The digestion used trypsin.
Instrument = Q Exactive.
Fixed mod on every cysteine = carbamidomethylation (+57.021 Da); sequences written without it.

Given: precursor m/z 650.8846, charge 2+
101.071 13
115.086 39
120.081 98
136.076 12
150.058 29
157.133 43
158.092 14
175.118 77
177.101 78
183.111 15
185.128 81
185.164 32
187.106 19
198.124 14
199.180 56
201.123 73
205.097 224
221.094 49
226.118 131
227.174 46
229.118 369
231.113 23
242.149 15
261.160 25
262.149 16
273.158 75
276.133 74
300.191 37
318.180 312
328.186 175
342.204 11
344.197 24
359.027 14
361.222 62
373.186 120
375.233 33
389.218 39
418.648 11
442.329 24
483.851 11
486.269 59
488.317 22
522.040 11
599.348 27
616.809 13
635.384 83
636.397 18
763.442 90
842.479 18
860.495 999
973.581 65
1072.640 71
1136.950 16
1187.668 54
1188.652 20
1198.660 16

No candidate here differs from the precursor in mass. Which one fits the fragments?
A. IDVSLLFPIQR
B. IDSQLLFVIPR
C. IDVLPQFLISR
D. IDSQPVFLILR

The answer is C. b and y ions that find a matching peak: 6 for A, 4 for B, 12 for C and 4 for D.

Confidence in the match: very high, 99%
Fragment ions:
175.118 y1
262.149 y2
375.233 y3
488.317 y4
635.384 y5
763.442 y6
860.495 y7
973.581 y8
1072.640 y9
1187.668 y10
229.118 b2
328.186 b3
158.092 y1-NH3
842.479 y7-H2O
201.123 a2
300.191 a3
198.124 internal PQ-CO
199.180 internal LI-CO
226.118 internal PQ
227.174 internal LI
261.160 internal FL
276.133 internal QF
373.186 internal PQF
389.218 internal QFL
486.269 internal LPQF
599.348 internal PQFLI
101.071 immonium Q
120.081 immonium F